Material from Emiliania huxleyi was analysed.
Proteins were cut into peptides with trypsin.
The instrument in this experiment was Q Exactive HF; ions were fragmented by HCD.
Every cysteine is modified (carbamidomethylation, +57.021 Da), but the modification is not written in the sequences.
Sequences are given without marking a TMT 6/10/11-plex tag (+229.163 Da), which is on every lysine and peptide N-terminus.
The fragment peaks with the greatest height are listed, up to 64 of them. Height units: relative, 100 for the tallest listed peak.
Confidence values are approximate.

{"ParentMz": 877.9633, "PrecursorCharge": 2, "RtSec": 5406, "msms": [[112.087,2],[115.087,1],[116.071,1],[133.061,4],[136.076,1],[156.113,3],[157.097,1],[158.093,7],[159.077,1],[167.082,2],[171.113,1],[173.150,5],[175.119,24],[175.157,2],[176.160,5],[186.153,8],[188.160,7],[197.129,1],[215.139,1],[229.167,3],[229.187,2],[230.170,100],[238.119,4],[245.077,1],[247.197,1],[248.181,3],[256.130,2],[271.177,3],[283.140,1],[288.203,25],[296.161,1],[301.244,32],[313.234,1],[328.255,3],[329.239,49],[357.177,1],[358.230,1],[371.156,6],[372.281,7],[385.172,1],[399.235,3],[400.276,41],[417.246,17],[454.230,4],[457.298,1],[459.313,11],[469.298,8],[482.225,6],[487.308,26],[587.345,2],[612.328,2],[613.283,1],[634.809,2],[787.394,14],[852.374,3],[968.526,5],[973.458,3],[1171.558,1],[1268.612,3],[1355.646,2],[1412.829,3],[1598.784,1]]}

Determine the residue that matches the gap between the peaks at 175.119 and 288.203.
A difference of 113.084 is observed; it matches leucine or isoleucine (L/I), residue mass 113.084.

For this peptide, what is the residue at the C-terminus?
It is arginine (R).

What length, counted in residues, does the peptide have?
Peptide length = 15 residues.

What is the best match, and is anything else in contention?
VASPPTGEPSADELR, near certain

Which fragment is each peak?
112.087 is R-NH3 immonium, 158.093 is y1-NH3, 159.077 is int. AS, 175.119 is y1, 230.170 is cleaved tag, 238.119 is int. ASP-H2O, 245.077 is int. DE, 256.130 is int. ASP, 271.177 is y2-NH3, 288.203 is y2, 296.161 is int. PPT, 301.244 is a1, 329.239 is b1, 371.156 is int. GEPS, 372.281 is a2, 385.172 is int. PTGE, 399.235 is y3-H2O, 400.276 is b2, 417.246 is y3, 459.313 is a3, 469.298 is b3-H2O, 482.225 is int. PPTGE, 487.308 is b3, 613.283 is int. PSADEL, 634.809 is y12++, 787.394 is y7, 968.526 is b8, 973.458 is y9, 1171.558 is y11, 1268.612 is y12, 1355.646 is y13

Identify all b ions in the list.
b1, b2, b3 and b8.

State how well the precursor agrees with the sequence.
The calculated m/z equals 877.9597; accordingly, the error equals +4.1 ppm.

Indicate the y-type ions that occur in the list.
y1, y2, y3, y7, y9, y11, y12 and y13.